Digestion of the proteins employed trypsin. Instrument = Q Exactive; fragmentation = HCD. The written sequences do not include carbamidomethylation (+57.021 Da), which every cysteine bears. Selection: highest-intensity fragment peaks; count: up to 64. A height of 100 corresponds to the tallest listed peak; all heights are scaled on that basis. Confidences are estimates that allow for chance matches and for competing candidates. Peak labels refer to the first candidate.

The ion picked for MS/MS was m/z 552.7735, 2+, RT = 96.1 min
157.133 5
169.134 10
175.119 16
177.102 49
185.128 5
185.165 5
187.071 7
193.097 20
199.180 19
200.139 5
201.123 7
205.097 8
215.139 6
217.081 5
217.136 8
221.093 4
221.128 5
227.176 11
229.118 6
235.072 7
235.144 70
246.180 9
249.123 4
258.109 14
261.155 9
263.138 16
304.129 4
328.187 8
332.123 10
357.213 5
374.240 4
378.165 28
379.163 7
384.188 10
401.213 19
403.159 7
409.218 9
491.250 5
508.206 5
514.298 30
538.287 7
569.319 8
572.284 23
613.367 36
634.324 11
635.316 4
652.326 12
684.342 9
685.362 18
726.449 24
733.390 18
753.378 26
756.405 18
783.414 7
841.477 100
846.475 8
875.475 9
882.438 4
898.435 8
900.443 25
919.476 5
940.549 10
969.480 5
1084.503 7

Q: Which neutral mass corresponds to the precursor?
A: Neutral mass = 2 × (m/z − 1.00728) = 1103.532 Da.

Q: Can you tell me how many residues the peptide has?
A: The peptide is 9 residues long.

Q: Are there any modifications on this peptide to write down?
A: No, none to report.

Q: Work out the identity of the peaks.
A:
- a2, 177.10
- b2, 205.10
- y2, 246.18
- y3-H2O, 357.21
- y4, 538.29
- y5-H2O, 634.32
- y5, 652.33
- y6, 753.38
- y7-H2O, 882.44
- y7, 900.44

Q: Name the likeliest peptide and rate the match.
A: GFFTNYEVK [99%]
Probable second peptide in the scan: YVDLVIPER (2+, m/z 552.31): y1 175.12, b2 263.14, b3 378.17, y3 401.21, b4 491.25, y4 514.30, y5 613.37, y6 726.45, y7 841.48, y8 940.55